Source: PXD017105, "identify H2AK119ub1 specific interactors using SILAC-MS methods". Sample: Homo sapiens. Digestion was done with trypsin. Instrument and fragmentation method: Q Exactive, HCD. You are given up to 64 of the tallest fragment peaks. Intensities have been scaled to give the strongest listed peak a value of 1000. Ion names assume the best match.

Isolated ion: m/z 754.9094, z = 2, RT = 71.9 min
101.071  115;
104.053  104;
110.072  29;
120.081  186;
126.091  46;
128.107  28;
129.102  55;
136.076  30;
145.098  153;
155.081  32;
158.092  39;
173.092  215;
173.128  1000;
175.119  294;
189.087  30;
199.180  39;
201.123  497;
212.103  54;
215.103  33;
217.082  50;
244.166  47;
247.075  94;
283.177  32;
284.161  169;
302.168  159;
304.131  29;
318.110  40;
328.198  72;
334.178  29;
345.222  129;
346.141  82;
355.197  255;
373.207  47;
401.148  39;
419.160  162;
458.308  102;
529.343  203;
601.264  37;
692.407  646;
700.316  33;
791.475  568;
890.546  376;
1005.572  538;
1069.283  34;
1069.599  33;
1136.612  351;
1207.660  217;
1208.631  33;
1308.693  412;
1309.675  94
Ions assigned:
imm M: 104.053
imm K(ac)-NH3: 126.091
imm Y: 136.076
TA-CO internal: 145.098
TA-H2O internal: 155.081
y1-NH3: 158.092
TA internal: 173.092
a2: 173.128
y1: 175.119
b2: 201.123
DV internal: 215.103
MD internal: 247.075
b3-H2O: 284.161
b3: 302.168
TAM internal: 304.131
AMD internal: 318.110
y2-NH3: 328.198
VYA internal: 334.178
y2: 345.222
MDV internal: 346.141
b4-H2O: 355.197
b4: 373.207
TAMD internal: 419.160
y3: 458.308
y4: 529.343
b6-H2O: 601.264
y5: 692.407
y6: 791.475
y7: 890.546
y8: 1005.572
y9: 1136.612
y10: 1207.660
y11: 1308.693
Hits:
#1 TVTAMDVVYALK[+42.0106]R [0.90]
Formula: C67H113N17O20S
Calculated mass: 1507.8069 Da
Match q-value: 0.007
Protein: Histone H4 (H4C1, P62805)
Observed mass: 1507.804 Da
Residues whose order the peaks leave open: T1-V2